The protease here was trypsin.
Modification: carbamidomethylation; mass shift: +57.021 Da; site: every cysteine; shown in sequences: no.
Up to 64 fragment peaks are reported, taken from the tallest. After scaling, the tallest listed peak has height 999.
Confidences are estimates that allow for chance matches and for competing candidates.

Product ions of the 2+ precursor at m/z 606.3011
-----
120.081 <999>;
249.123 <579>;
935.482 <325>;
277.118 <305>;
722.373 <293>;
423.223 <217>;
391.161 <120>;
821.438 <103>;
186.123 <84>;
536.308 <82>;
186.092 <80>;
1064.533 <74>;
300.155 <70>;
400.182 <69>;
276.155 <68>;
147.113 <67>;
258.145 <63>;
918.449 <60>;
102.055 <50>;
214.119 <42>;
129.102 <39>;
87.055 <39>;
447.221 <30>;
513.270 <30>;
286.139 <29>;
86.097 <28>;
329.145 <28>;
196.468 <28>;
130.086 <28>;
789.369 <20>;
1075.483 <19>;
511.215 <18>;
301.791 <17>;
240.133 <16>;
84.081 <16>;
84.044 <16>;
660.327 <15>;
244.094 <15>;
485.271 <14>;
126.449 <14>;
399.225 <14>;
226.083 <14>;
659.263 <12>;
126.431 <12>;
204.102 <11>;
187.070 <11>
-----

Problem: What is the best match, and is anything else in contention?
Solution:
* FENVDALFEK, 0.99

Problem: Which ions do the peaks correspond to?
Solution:
imm E-H2O	84.044
imm K-NH3	84.081
imm L/I	86.097
imm N	87.055
imm E	102.055
imm F	120.081
y1-H2O	129.102
y1-NH3	130.086
y1	147.113
int. NV-CO	186.123
int. DA	187.070
int. NV	214.119
int. EN-H2O	226.083
int. EN	244.094
a2	249.123
y2-H2O	258.145
y2	276.155
b2	277.118
int. VDA	286.139
int. DAL	300.155
int. NVD	329.145
b3	391.161
int. VDAL	399.225
int. NVDA	400.182
y3	423.223
int. DALF	447.221
y4	536.308
b6-NH3	659.263
y6	722.373
y7	821.438
y8	935.482
y9	1064.533

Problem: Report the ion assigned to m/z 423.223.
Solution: That's y3 at m/z 423.223, in other words the last 3 residues (FEK), charge 1+.